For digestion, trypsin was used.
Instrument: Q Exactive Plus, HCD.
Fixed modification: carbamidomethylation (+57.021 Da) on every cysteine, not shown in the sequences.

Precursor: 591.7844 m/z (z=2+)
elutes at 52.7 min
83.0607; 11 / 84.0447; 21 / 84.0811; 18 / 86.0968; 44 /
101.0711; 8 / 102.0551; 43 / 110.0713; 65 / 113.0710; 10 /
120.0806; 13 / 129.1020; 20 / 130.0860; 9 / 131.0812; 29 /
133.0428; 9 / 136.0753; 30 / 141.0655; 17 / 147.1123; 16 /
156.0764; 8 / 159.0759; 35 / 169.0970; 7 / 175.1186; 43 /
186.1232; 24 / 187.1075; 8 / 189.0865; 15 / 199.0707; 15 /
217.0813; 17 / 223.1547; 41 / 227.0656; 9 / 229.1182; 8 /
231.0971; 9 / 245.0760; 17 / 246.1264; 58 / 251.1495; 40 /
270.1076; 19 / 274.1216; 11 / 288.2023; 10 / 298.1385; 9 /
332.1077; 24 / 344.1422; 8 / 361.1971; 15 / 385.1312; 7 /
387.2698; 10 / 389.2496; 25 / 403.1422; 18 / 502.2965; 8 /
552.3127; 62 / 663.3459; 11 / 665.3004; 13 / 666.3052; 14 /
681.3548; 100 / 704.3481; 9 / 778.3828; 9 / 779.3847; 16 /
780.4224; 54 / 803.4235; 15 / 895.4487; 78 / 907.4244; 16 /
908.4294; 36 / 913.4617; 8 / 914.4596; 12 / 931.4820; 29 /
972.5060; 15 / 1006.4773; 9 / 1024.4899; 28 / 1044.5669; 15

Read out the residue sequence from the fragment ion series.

With a charge of 2+, the precursor at m/z 591.7844 amounts to 1181.554 Da as a neutral molecule.

The y-ion series, read from the C-terminus, with a start of 19.018 (water plus a proton):
y1 175.1186: +156.1008 = R
y2 288.2023: +113.0837 = L/I
y3 389.2496: +101.0473 = T
y4 552.3127: +163.0631 = Y
y5 681.3548: +129.0421 = E
y6 780.4224: +99.0676 = V
y7 895.4487: +115.0263 = D
y8 1024.4899: +129.0412 = E
Last y ion to whole peptide (MH+): 158.07 = a gap that could be A + S, or G + T

b-ion ladder, read starting at the N-terminus, from a single proton (1.007):
b2 159.0759: +158.0686 = a gap that could be A + S, or G + T
b4 403.1422: +244.0663 = a gap that could be D + E

Reading, N- to C-terminus: [158.0686 Da]EDVEYTLR (unresolved stretches are given as masses). Leu and Ile weigh the same, so both are written L.

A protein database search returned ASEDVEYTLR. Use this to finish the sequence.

- AS: calculated 158.069, observed 158.0686
The whole peptide comes to 1181.556 Da, against 1181.554 measured.

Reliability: 99%
Ions assigned:
- 84.0447: imm(E-H2O)
- 86.0968: imm(L/I)
- 102.0551: imm(E)
- 131.0812: a2
- 136.0753: imm(Y)
- 141.0655: b2-H2O
- 159.0759: b2
- 175.1186: y1
- 189.0865: internal SE-CO
- 199.0707: internal SE-H2O
- 217.0813: internal SE
- 227.0656: internal ED-H2O
- 229.1182: internal VE
- 245.0760: internal ED
- 270.1076: b3-H2O
- 288.2023: y2
- 332.1077: internal SED
- 344.1422: internal EDV
- 385.1312: b4-H2O
- 389.2496: y3
- 403.1422: b4
- 552.3127: y4
- 663.3459: y5-H2O
- 681.3548: y5
- 780.4224: y6
- 895.4487: y7
- 1006.4773: y8-H2O
- 1024.4899: y8